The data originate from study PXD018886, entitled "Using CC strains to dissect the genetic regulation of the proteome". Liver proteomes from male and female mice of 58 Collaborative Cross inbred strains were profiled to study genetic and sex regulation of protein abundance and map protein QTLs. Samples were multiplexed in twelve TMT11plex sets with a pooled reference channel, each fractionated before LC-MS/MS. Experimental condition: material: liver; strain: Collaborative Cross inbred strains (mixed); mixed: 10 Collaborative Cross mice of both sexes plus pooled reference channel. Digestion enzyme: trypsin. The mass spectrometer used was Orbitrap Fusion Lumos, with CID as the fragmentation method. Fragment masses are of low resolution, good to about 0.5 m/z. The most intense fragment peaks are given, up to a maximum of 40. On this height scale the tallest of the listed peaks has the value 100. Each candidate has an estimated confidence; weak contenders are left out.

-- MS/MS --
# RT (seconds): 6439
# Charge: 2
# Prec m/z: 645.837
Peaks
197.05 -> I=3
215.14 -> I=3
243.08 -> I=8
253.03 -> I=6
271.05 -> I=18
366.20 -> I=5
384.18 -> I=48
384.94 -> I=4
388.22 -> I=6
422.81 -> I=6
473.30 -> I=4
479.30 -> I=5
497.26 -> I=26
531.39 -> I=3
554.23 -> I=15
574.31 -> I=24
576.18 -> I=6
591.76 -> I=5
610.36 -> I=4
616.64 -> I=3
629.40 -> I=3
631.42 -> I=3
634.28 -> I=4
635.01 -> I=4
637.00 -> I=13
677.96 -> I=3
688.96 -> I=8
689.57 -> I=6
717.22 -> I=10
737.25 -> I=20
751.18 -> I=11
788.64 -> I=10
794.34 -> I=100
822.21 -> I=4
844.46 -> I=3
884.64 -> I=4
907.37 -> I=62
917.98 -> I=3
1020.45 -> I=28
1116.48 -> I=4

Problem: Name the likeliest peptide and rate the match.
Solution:
  [Acetyl]-PMILGYWNVR	99%

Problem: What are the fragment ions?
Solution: 243.08 [a2], 253.03 [b2-18], 271.05 [b2], 366.20 [b3-18], 384.18 [b3], 388.22 [y3], 479.30 [b4-18], 497.26 [b4], 554.23 [b5], 574.31 [y4], 576.18 [y9(2+)], 637.00 [precursor-18(2+)], 717.22 [b6], 737.25 [y5], 794.34 [y6], 907.37 [y7], 1020.45 [y8], 1116.48 [b9]

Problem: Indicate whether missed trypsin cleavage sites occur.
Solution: Zero missed sites.